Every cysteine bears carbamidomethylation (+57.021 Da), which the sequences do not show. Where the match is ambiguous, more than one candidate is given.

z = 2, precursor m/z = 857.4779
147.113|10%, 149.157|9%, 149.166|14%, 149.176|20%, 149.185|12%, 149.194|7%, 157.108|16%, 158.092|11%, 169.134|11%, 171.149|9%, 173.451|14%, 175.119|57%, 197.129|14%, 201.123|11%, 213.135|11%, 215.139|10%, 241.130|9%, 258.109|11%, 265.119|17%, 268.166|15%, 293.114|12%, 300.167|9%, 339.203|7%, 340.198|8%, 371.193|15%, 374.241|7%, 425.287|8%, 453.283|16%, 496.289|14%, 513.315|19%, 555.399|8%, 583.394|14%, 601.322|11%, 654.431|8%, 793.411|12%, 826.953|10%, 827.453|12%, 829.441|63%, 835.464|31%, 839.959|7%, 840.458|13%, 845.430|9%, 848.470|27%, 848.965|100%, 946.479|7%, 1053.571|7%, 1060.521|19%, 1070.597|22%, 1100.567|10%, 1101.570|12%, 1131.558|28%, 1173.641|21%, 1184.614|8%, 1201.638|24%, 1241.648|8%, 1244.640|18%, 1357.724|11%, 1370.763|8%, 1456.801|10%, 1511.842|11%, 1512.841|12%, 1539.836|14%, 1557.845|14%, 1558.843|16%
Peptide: RTVLIANTSNMPVAAR, probability 0.99
PTMs: none | Theoretical neutral mass: 1712.9356 Da | Source protein: V-type ATP synthase alpha chain (ntpA, D5RFM7) | Protein positions: 287-302 | Protein's organism: Fusobacterium nucleatum | Stretches of unproven order: S9-N10, P12-A15
Labelled peaks:
m/z 157.11: y1-H2O
m/z 158.09: y1-NH3
m/z 169.13: int PV-CO
m/z 175.12: y1
m/z 197.13: int PV
m/z 201.12: int TV
m/z 241.13: b2-NH3
m/z 268.17: int PVA
m/z 300.17: y3-NH3
m/z 339.20: int PVAA
m/z 340.20: b3-NH3
m/z 453.28: b4-NH3
m/z 496.29: y5-NH3
m/z 513.32: y5
m/z 555.40: a5
m/z 583.39: b5
m/z 601.32: b11++
m/z 654.43: b6
m/z 845.43: y8
m/z 848.47: precursor-H2O++
m/z 848.97: precursor-NH3++
m/z 946.48: y9
m/z 1053.57: b10-NH3
m/z 1060.52: y10
m/z 1070.60: b10
m/z 1131.56: y11
m/z 1173.64: a11
m/z 1184.61: b11-NH3
m/z 1201.64: b11
m/z 1244.64: y12
m/z 1357.72: y13
m/z 1456.80: y14
m/z 1511.84: a15
m/z 1512.84: a15 13C
m/z 1539.84: b15
m/z 1557.85: y15
m/z 1558.84: y15 13C

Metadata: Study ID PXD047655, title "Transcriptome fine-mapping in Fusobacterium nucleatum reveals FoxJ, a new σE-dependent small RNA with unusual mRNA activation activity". The sample was prepared from Fusobacterium nucleatum subsp. nucleatum ATCC 23726. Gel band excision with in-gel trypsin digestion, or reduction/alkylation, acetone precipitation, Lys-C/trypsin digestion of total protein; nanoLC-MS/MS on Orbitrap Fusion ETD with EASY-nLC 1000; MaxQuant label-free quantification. Experimental condition: strain: ATCC 23726; material: cells; genome: NZ_CP028109.1. The peptides come from proteins digested with trypsin. MS/MS on Orbitrap Fusion, fragmentation by HCD.